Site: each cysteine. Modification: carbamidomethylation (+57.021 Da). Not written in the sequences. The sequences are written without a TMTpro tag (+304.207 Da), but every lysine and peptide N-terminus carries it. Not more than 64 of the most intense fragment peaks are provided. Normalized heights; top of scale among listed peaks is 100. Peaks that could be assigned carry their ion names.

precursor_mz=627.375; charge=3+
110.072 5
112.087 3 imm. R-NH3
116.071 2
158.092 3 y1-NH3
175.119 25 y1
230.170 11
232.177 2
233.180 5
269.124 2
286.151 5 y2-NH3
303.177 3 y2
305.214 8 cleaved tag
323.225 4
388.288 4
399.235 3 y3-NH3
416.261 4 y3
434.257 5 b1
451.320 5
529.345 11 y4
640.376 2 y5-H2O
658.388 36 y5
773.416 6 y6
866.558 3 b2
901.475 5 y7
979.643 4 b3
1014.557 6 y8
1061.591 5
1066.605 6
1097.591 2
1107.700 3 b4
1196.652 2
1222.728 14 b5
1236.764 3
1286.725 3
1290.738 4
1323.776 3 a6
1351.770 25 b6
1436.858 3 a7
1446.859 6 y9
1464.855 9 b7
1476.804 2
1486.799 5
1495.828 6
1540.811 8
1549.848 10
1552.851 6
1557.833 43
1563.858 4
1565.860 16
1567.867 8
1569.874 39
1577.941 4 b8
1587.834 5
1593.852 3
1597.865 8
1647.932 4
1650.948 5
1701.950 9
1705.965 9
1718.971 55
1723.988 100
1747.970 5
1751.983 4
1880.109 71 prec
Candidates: {"EKLQDEILQR": "99%"}
Modified residues: only the fixed ones; Formula: C70[13C]14H144N18[15N]4O25; Theoretical neutral mass: 1879.1024 Da; Protein's organism: Python bivittatus; Residues whose order the peaks leave open: none

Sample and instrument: This one is from Python bivittatus. Sample details: material: heart ventricle tissue; mixed: pooled feeding timepoints (TMT multiplex). Protease used: trypsin. The spectra were recorded on Q Exactive HF-X. Fragment peaks have been charge-reduced to 1+ wherever their charge could be determined.